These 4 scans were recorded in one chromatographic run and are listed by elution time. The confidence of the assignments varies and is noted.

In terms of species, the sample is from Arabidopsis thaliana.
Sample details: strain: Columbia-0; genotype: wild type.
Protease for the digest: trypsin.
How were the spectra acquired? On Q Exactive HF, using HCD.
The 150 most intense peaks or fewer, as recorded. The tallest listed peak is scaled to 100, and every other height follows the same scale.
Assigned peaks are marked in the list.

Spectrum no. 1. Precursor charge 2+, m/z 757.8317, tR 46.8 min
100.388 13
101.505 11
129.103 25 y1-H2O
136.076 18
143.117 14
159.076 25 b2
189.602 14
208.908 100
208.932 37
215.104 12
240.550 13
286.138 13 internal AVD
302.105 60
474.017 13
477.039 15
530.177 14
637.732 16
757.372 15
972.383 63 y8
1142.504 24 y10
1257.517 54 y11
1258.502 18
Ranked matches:
1. SAVDGLTEM(+31.99)SESEK: 35%

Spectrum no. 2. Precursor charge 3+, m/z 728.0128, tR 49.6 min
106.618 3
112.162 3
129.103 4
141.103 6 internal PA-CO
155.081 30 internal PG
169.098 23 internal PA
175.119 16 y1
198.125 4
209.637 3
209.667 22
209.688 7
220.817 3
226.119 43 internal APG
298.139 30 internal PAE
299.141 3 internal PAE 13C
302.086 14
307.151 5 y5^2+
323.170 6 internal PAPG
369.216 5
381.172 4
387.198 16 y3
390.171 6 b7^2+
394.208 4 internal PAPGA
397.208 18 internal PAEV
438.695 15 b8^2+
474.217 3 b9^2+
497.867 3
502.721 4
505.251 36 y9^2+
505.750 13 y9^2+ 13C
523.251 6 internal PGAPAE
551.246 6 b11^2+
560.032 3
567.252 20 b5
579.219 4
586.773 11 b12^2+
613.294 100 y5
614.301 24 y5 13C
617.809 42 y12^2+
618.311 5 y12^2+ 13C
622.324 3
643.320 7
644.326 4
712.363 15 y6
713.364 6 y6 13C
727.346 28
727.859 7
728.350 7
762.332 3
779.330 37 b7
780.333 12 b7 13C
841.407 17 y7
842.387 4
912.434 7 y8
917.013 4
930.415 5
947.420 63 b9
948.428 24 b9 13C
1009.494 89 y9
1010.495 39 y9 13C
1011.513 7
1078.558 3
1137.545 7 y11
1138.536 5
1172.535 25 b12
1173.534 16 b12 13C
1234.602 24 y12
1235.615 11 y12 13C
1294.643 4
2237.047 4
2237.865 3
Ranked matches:
1. SIHDNPDPAPGAPAEVPEPDR selected as M+1: 99%

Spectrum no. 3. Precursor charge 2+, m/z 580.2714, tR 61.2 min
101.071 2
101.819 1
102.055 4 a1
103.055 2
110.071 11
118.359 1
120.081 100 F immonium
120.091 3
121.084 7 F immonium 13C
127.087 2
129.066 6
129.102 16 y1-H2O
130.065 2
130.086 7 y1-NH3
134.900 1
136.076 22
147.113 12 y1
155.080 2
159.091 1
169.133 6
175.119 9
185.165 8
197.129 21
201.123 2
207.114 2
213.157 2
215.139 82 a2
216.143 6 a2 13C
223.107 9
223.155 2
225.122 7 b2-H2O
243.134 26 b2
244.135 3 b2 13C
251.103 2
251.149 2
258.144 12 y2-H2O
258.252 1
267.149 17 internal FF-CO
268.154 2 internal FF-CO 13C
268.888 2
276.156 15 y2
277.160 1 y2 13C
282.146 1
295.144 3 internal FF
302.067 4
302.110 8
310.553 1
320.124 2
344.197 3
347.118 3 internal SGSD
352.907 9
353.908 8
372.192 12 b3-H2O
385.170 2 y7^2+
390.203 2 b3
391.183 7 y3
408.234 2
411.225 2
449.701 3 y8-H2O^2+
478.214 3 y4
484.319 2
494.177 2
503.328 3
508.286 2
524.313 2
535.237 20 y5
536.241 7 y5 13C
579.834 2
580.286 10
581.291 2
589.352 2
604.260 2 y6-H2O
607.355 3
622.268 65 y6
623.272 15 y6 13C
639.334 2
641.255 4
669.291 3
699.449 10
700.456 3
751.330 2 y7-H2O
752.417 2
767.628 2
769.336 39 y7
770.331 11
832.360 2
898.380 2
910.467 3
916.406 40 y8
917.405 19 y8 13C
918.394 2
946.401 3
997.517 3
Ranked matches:
1. EIFFSGSDEK selected as M+1: 99%

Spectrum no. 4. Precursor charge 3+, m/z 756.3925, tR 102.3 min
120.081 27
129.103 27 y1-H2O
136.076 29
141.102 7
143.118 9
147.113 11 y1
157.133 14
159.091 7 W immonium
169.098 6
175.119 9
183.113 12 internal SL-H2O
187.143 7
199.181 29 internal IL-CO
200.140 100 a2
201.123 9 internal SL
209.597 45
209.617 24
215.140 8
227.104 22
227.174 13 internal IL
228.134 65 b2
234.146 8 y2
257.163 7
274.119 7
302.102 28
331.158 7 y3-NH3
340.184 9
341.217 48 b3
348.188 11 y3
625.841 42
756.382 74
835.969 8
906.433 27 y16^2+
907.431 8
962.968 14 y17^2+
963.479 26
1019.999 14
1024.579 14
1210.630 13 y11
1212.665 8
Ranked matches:
1. NILLADWNDPSHVESLLNSK selected as M+2: 90%